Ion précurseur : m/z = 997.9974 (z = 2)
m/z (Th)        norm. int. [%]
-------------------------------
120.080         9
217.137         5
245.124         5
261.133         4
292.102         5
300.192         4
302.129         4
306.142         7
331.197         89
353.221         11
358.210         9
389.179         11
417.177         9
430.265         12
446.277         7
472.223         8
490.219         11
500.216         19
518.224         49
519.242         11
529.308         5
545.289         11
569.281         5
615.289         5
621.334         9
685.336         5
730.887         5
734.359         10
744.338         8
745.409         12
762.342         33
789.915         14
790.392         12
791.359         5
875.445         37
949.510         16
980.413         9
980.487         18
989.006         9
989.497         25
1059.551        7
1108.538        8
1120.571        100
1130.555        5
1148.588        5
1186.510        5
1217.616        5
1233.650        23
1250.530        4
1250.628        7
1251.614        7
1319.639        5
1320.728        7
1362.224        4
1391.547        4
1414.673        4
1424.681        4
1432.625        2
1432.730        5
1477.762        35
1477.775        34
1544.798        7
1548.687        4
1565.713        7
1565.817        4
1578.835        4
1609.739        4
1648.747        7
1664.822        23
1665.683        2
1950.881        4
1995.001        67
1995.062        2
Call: (-17.03)-QTGFTPFIGNGFSLDVPSK, probability 0.99
Mods: cyclisation to pyroglutamate on the N-terminus | Chemical formula: C93H135N21O28 | Theoretical neutral mass: 1993.9785 Da | Precursor error: +0.9 ppm | Bonds covered: 10 of 18 | Measured neutral mass: 1993.980 Da | Residues whose order the peaks leave open: Q1-F4, G9-N10, G11-F12, S13-L14, P17-K19
Peaks accounted for: y11 = 1120.571, y3 = 331.197, p = 1995.001, b5 = 518.224, b8 = 875.445, y14 = 1477.775, b7 = 762.342, p-NH3^2 = 989.497, y12 = 1233.650, b16 = 1664.822, b5-H2O = 500.216, y9 = 949.510, y15^2 = 789.915, y7 = 745.409, y4 = 430.265, y5 = 545.289, p-H2O^2 = 989.006, Imm-F = 120.080, b4 = 417.177, b7-H2O = 744.338, b15 = 1565.713, b6 = 615.289, y14-NH3^2 = 730.887, y15 = 1578.835, b15-NH3 = 1548.687

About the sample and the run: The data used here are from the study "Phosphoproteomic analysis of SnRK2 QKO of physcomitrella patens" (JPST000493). The peptides come from proteins digested with trypsin. MS/MS acquired on TripleTOF 5600.